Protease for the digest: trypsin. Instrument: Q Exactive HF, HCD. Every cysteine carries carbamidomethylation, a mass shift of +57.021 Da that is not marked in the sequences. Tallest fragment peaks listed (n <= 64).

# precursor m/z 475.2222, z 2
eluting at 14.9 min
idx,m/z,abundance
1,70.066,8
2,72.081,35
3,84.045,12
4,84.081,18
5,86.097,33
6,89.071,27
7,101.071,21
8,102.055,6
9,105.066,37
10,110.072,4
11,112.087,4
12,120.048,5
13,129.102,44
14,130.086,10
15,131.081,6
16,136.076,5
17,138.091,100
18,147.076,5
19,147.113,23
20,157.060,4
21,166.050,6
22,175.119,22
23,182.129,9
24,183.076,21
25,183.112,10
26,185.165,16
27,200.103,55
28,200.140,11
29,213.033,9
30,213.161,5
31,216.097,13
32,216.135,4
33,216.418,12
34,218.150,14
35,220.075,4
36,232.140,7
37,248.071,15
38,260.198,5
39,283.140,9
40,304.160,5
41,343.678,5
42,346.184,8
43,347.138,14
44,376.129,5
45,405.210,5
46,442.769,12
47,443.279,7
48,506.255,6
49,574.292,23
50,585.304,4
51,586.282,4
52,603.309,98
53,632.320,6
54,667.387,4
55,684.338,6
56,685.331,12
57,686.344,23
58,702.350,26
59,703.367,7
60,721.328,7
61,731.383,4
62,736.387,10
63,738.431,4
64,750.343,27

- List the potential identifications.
  AQM(+15.99)PTTER [99%]

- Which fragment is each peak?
  70.07 (immonium P), 84.05 (immonium E-H2O), 101.07 (immonium Q), 102.06 (immonium E), 112.09 (immonium R-NH3), 175.12 (y1), 183.08 (b2-NH3), 200.10 (b2), 283.14 (b3-CH4SO), 304.16 (y2), 347.14 (b3), 405.21 (y3), 506.26 (y4), 585.30 (y5-H2O), 586.28 (y5-NH3), 603.31 (y5), 686.34 (y6-CH4SO), 750.34 (y6)